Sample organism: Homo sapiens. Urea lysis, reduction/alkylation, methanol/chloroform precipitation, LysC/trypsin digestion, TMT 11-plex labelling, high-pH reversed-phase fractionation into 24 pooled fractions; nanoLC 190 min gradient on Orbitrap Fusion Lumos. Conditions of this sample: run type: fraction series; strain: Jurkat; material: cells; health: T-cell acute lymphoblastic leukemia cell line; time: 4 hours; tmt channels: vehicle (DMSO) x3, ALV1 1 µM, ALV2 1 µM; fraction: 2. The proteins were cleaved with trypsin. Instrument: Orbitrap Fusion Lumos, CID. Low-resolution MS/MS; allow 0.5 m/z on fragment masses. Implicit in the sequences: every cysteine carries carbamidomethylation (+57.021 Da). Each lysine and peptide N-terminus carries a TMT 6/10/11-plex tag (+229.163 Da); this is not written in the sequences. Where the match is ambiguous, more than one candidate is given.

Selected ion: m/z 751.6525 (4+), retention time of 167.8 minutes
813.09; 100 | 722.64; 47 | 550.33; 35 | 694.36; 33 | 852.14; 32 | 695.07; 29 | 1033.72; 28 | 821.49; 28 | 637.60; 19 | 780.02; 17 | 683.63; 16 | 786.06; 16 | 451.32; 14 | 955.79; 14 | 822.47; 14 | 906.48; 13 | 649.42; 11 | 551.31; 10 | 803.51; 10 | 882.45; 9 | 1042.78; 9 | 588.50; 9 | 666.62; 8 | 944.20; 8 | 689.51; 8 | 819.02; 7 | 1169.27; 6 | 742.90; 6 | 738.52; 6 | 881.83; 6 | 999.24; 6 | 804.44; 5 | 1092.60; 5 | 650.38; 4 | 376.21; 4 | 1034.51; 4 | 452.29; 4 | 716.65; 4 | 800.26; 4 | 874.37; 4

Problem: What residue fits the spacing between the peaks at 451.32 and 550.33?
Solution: The difference is 99.01, which corresponds to valine (V), residue mass 99.07.

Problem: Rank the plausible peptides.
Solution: SENLGQGDKPDYFSSVATVVYLR
How sure: 0.99

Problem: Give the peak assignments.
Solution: y3 (451.32); y4 (550.33); y5 (649.42); y7 (821.49); b9++ (694.36); b10++ (742.90); b12++ (882.45); b13++ (955.79); b14++ (999.24); b15++ (1042.78); y7-H2O (803.51); b15-H2O++ (1033.72); b18-H2O++ (1169.27); y3 13C (452.29); y4 13C (551.31); y5 13C (650.38); y7 13C (822.47)

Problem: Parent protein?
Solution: Replication protein A 70 kDa DNA-binding subunit (RPA1, P27694), residues 450 to 472.

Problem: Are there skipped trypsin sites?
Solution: It has none.

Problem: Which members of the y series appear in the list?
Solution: y3, y4, y5 and y7.

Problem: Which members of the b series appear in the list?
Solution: b9, b10, b12, b13, b14 and b15.